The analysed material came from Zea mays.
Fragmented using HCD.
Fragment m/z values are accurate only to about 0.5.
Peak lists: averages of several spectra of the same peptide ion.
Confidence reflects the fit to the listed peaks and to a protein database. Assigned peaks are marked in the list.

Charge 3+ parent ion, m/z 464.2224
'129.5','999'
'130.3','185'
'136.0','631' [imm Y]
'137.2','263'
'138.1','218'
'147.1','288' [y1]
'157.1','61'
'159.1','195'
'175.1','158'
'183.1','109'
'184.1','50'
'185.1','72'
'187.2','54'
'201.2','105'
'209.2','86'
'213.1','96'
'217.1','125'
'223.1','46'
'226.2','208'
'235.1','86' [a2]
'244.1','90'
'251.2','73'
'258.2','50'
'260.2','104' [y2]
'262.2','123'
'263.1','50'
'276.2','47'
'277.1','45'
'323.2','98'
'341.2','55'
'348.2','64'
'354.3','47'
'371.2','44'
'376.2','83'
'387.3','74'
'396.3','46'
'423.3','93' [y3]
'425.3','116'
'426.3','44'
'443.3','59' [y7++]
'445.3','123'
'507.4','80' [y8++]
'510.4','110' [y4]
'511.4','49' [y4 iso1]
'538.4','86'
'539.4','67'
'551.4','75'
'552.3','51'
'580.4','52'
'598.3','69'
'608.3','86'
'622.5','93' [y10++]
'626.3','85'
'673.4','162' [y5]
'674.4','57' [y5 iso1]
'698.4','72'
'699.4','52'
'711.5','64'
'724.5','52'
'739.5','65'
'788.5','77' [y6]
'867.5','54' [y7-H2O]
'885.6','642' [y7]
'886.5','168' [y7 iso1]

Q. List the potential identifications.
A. FDDKPDYSYLK (firm)

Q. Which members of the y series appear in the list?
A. y1, y2, y3, y4, y5, y6, y7, y8 and y10.